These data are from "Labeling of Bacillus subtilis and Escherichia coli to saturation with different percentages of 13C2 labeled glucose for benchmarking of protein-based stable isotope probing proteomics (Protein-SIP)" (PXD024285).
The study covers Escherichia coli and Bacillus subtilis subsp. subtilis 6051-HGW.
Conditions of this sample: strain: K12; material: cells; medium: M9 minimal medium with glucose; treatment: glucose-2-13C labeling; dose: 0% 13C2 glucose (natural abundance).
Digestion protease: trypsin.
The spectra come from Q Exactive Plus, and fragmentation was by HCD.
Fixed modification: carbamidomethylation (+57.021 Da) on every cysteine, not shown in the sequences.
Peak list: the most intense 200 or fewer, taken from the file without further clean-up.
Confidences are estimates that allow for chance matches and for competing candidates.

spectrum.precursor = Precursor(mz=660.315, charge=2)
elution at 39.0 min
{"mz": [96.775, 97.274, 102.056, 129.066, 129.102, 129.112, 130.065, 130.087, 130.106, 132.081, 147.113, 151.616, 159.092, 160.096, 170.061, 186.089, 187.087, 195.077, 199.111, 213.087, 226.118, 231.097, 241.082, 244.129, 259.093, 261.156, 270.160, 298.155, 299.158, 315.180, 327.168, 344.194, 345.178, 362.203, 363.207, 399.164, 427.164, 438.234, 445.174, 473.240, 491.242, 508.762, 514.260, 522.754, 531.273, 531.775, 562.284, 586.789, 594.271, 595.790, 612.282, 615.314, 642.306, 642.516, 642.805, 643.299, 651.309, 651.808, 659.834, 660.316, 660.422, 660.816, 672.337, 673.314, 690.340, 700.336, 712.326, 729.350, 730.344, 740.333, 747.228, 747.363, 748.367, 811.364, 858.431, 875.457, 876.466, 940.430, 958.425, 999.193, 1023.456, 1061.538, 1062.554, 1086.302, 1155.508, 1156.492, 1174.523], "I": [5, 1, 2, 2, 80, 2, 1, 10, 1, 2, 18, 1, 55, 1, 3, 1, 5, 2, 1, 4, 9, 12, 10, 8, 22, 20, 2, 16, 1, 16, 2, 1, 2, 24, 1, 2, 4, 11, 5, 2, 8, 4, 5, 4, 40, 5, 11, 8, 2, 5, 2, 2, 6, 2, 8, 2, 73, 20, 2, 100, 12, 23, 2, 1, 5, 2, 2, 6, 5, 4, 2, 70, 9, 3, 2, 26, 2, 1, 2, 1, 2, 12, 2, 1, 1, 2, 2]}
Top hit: EEWKGQAETNK, probability 0.99
PTMs: none | Formula: C56H86N16O21 | Share of listed intensity explained: 85% | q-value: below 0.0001 | Source protein: Aspartate-semialdehyde dehydrogenase (asd, P0A9R0) | Position in protein: 241-251 | Species: Escherichia coli | Neutral mass: 1318.615 Da | Order taken from the database: none
Assigned peaks:
y1+ +K: 147.113
y2+ +N: 261.156
y3+ +T: 362.203
y4+ +E: 491.242
y5+ +A: 562.284
y6+ +Q: 690.340
y7+ +G: 747.363
y8+ +K: 875.457
y8++: 438.234
y9+ +W: 1061.538
y9++: 531.273
y10++ +E: 595.790
b2+ +EE: 259.093
b3+ +W: 445.174
b8+: 958.425
y1-H2O+: 129.102
y1-NH3+: 130.087
y2-NH3+: 244.129
y3-H2O+: 344.194
y3-NH3+: 345.178
y4-H2O+: 473.240
y6-H2O+: 672.337
y6-NH3+: 673.314
y7-H2O+: 729.350
y8-NH3+: 858.431
y9-NH3++: 522.754
y10-H2O++: 586.789
b2-H2O+: 241.082
b3-H2O+: 427.164
b5-H2O+: 612.282
b6-H2O+: 740.333
b10-H2O+: 1155.508
b10-NH3+: 1156.492
a1+: 102.056
a2+: 231.097
parent-H2O++: 651.309
parent++: 660.316
int. GQ: 186.089
int. WK: 315.180
W immonium: 159.092
W immonium isotope: 160.096
y3+ isotope: 363.207
y9++ isotope: 531.775
parent-H2O++ isotope: 651.808
parent++ isotope: 660.816
y7+ isotope: 748.367
y8+ isotope: 876.466